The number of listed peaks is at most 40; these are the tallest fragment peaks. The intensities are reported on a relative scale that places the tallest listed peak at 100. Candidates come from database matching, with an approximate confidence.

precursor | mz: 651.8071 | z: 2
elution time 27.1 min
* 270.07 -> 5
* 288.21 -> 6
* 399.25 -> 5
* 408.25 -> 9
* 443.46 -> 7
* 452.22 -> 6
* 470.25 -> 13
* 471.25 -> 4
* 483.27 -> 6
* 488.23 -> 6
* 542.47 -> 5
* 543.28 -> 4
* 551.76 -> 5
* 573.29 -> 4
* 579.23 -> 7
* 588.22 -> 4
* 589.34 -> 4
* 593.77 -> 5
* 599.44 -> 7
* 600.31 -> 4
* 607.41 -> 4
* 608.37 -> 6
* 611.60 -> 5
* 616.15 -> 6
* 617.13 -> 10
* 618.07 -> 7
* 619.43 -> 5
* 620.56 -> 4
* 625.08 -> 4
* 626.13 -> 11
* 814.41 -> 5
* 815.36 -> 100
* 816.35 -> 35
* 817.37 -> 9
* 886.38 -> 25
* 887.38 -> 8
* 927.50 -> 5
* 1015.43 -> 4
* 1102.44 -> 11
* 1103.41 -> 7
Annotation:
m/z 589.34: y5
m/z 815.36: y7
m/z 408.25: y7^2+
m/z 886.38: y8
m/z 1015.43: y9
m/z 1102.44: y10
m/z 551.76: y10^2+
m/z 608.37: y11^2+
m/z 288.21: b3
m/z 488.23: b5
m/z 270.07: b3-H2O
m/z 470.25: b5-H2O
m/z 471.25: b5-H2O iso1
m/z 816.35: y7 iso1
m/z 887.38: y8 iso1
m/z 1103.41: y10 iso1
Peptide matches:
1. SLSEAPEDTSTR[Label:13C(6)15N(4)] [very high]
Calculated monoisotopic mass: 1301.5975 Da
Matched intensity: 64%
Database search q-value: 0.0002
From protein: Eukaryotic translation initiation factor 2D (EIF2D, P41214)
Protein positions: 237-248
Precursor neutral mass: 1301.600 Da
Order taken from the database: P6-E7, D8-R12

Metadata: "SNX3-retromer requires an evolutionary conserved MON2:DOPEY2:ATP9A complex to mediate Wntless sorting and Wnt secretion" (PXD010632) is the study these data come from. The sample was obtained from Homo sapiens. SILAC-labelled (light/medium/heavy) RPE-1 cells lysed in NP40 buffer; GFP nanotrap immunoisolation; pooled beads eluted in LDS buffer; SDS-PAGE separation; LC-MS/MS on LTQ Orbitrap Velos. The sample: strain: RPE-1; material: cell lysate; extract: GFP nanotrap immunoprecipitation; silac channels: GFP (light), GFP-SNX3 (medium), GFP-SNX12 (heavy). Protein digestion was performed with trypsin. Setup: LTQ Orbitrap Velos, CID. Fragments were measured at unit resolution, so match them within 0.5 m/z.